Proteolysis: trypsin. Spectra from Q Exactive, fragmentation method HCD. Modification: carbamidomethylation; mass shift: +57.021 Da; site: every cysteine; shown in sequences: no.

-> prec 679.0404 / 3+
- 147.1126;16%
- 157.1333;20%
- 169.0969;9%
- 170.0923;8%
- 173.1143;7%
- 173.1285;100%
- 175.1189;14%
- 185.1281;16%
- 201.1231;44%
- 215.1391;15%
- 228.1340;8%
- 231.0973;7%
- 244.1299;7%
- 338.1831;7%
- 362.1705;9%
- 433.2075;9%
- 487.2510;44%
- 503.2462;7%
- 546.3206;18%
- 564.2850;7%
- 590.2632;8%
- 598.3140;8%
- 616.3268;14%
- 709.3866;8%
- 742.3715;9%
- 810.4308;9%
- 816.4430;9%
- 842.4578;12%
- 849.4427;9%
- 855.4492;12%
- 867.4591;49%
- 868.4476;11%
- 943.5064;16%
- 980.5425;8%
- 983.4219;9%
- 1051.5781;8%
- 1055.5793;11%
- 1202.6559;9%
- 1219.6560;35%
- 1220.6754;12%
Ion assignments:
mz,ion
147.1126,y1
157.1333,int(AI-CO)
169.0969,int(AP)
173.1285,a2
185.1281,int(AI)
201.1231,b2
215.1391,int(IT)
244.1299,int(DK)
546.3206,y5
709.3866,y6
810.4308,y7
816.4430,b8
849.4427,y8-H2O
867.4591,y8
980.5425,y9
1051.5781,y10
1055.5793,b11
1202.6559,y12-NH3
1219.6560,y12
Putative peptide: TVITSDKAPAAIGTYSQAIK
Probability correct: 90%
Not ruled out: none found
Mods: none
Chemical formula: C90H151N23O30
Intensity explained: 63%
Backbone bonds with an ion: 9 of 19
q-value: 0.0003
Order taken from the database: T1-V2, I3-A8, P9-A10, S16-I19